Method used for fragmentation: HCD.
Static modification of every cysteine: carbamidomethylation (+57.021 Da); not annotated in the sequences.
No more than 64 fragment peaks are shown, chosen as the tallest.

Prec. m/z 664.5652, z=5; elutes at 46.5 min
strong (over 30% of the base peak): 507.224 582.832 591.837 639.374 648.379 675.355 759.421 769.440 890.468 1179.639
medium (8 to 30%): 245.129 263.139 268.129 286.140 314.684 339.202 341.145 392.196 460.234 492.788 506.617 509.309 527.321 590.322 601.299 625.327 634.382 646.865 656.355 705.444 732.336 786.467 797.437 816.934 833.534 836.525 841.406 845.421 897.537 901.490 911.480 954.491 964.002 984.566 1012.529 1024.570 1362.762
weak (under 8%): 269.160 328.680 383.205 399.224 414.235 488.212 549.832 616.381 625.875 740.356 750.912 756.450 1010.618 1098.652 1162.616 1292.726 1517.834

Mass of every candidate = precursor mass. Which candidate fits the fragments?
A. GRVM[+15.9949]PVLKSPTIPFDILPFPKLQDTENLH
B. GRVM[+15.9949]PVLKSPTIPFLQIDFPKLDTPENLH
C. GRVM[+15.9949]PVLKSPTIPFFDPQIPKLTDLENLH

It is C, GRVM[+15.9949]PVLKSPTIPFFDPQIPKLTDLENLH. Matches (b and y ions) = 15 for A, 15 for B and 28 for C.

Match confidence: secure
Fragment annotation:
759.421 → y13^2
648.379 → b12^2
1179.639 → y10
769.440 → b7
507.224 → PFFD internal
582.832 → b11-H2O^2
639.374 → b12-H2O^2
890.468 → y15^2
675.355 → y17^3
591.837 → b11^2
1012.529 → y17^2
245.129 → PF internal
339.202 → PQI internal
964.002 → y16^2
460.234 → b4
506.617 → y13^3
656.355 → b6
897.537 → b8
590.322 → y10^2
816.934 → y14^2
625.327 → y5
841.406 → y7
954.491 → y8
732.336 → PFFDPQ internal
646.865 → y11^2
268.129 → SPT-H2O internal
705.444 → b7-CH4SO
492.788 → b9^2
984.566 → b9
341.145 → DPQ internal
833.534 → b8-CH4SO
286.140 → SPT internal
392.196 → PFF internal
901.490 → b16^2
750.912 → y13-NH3^2
383.205 → y3
740.356 → y6
1517.834 → y13
399.224 → SPTI internal
1162.616 → y10-NH3
488.212 → FDPQ internal
269.160 → y2
1292.726 → y11
414.235 → KSPT internal
328.680 → b6^2